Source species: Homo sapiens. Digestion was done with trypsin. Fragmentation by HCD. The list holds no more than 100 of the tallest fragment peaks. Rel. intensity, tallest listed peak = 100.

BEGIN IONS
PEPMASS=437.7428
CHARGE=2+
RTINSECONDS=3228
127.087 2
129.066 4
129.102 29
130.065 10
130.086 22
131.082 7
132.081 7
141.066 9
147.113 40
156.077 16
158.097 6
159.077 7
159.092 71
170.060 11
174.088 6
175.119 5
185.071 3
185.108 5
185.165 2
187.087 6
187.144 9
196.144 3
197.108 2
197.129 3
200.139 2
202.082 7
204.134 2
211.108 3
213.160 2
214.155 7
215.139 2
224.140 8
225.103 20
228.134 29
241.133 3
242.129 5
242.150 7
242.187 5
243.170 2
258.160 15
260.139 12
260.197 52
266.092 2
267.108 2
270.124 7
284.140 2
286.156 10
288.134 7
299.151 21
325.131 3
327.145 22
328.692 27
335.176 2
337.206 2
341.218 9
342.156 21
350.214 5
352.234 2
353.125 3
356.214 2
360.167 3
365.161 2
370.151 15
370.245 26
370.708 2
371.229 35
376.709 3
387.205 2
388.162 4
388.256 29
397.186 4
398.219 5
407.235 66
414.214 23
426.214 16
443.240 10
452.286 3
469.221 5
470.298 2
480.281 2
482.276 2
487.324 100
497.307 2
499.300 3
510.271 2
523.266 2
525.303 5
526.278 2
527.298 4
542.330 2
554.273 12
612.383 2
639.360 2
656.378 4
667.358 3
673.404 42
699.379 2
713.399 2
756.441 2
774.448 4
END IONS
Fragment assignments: y1 (147.113); y2 (260.197); y3 (388.256); y4 (487.324); y5 (673.404); y5 2+ (337.206); y6 (774.448); b2 (202.082); b3 (388.162); y1-H2O (129.102); y1-NH3 (130.086); y2-H2O (242.187); y2-NH3 (243.170); y3-H2O (370.245); y3-NH3 (371.229); y4-NH3 (470.298); y5-NH3 (656.378); y5-NH3 2+ (328.692); y6-H2O (756.441); b3-H2O (370.151); b4-H2O (469.221); a2 (174.088); a3 (360.167); VQ-CO internal (200.139); QL-CO internal (214.155); VQ internal (228.134); QL internal (242.150); WV-CO internal (258.160); TW-CO internal (260.139); TW-H2O internal (270.124); WV internal (286.156); TW internal (288.134); VQL internal (341.218); TWV internal (387.205); WVQ internal (414.214); WVQL internal (527.298); W immonium (159.092)
Possible identities: {"(+43.01)-GTWVQLK": "99%"}
Modifications: carbamylation on the N-terminus
Chemical formula: C40H63N11O11
Calculated mass: 873.4709 Da
Matched intensity: 62%
Cleavages seen: 6 of 6
Species: Homo sapiens
Observed mass: 873.471 Da
Residues whose order the peaks leave open: none